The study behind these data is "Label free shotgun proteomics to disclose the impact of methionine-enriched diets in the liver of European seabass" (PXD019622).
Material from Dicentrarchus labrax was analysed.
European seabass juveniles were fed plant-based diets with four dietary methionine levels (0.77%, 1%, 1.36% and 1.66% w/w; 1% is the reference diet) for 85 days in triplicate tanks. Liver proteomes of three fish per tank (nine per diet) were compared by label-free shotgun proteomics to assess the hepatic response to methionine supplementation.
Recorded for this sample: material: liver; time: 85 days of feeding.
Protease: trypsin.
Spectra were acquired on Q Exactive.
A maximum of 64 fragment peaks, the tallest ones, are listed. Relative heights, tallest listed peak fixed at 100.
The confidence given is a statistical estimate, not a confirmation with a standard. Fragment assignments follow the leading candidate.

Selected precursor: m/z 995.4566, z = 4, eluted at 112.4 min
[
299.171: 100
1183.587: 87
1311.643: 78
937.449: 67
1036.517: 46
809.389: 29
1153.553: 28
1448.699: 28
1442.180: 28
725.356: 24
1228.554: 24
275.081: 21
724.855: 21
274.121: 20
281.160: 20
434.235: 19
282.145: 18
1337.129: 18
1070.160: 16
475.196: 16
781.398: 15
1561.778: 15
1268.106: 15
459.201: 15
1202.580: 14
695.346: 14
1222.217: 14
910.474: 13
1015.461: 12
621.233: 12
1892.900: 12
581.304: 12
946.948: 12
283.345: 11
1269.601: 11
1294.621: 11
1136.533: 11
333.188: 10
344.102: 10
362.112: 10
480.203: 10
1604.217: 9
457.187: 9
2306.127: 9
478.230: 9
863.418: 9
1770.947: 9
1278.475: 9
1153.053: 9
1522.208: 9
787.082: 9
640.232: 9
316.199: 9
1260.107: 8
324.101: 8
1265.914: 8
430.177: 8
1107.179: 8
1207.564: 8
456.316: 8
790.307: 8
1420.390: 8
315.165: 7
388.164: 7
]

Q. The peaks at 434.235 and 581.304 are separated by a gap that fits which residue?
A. Difference 147.069, in line with phenylalanine (F) (residue mass 147.068).

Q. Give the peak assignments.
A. 274.121 -> int(LC[+57.0215]), 275.081 -> int(C[+57.0215]N), 281.160 -> b3-H2O, 282.145 -> b3-NH3, 299.171 -> b3, 315.165 -> int(NSL), 324.101 -> int(YC[+57.0215]), 333.188 -> y3, 344.102 -> int(C[+57.0215]NS-H2O), 362.112 -> int(C[+57.0215]NS), 388.164 -> int(LC[+57.0215]N), 434.235 -> y4, 459.201 -> b4, 475.196 -> int(LC[+57.0215]NS), 478.230 -> int(NSLY), 480.203 -> int(PNHM), 581.304 -> y5, 695.346 -> y6, 724.855 -> y12 2+, 725.356 -> y12 2+ iso1, 781.398 -> y13 2+, 809.389 -> y7, 937.449 -> y8, 946.948 -> y16 2+, 1036.517 -> y9, 1107.179 -> y28 3+, 1153.053 -> y20 2+, 1183.587 -> y10, 1202.580 -> y21 2+, 1268.106 -> y22 2+, 1294.621 -> y11-NH3, 1311.643 -> y11, 1442.180 -> y25 2+, 1448.699 -> y12, 1522.208 -> y26 2+, 1561.778 -> y13, 1892.900 -> y16

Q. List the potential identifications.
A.
* NALC[+57.0215]NSLYC[+57.0215]PNHMVGNIQSEDLHQFVQNNFTSAR - 99%

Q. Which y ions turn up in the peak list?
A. y3, y4, y5, y6, y7, y8, y9, y10, y11, y12, y13, y16, y20, y21, y22, y25, y26 and y28.

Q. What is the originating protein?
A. Ubiquinol-cytochrome c reductase core protein 2b (uqcrc2b, A0A8C4GX92), residues 190 to 223; the same sequence is also encoded elsewhere (other genes: 1).

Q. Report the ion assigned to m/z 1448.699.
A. Peak m/z 1448.699 -> y12: the last 12 residues (HQFVQNNFTSAR), charge 1+.

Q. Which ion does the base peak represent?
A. The m/z 299.171 peak is b3, meaning the first 3 residues (NAL), charge 1+.